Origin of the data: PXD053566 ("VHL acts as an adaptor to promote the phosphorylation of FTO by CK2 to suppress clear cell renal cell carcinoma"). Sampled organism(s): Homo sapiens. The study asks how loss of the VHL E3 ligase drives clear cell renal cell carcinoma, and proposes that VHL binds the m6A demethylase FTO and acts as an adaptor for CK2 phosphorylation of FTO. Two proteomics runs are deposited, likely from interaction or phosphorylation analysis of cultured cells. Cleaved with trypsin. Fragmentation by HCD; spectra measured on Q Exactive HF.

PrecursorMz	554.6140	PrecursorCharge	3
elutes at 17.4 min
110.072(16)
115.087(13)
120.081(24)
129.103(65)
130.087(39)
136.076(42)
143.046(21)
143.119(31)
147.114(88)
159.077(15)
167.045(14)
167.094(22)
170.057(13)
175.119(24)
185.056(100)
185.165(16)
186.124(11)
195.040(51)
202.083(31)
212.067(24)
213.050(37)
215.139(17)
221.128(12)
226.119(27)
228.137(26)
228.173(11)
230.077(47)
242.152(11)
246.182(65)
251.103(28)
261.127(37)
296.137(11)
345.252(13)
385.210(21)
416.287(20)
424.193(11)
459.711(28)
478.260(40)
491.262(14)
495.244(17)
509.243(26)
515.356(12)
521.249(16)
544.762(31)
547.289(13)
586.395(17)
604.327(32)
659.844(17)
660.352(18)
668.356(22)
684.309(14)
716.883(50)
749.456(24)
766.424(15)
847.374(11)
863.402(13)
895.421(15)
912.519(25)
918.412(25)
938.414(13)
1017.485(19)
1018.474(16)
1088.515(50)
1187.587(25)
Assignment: DNPQTH(+57.02)YYAVAVVK
Assignment confidence: 75%
Neutral mass: 1660.820 Da
Labelled peaks: 110.07 Imm-H; 129.10 y1-H2O; 130.09 y1-NH3; 136.08 Imm-Y; 147.11 y1; 202.08 a2; 212.07 b2-H2O; 213.05 b2-NH3; 228.17 y2-H2O; 230.08 b2; 242.15 AVA internal; 246.18 y2; 345.25 y3; 416.29 y4; 424.19 QTH(+57.02) internal; 478.26 y12+++; 515.36 y5; 521.25 PQTH(+57.02) internal; 586.40 y6; 604.33 y10++; 659.84 y11-NH3++; 668.36 y11++; 684.31 PQTH(+57.02)Y internal; 716.88 y12++; 749.46 y7; 847.37 PQTH(+57.02)YY internal; 912.52 y8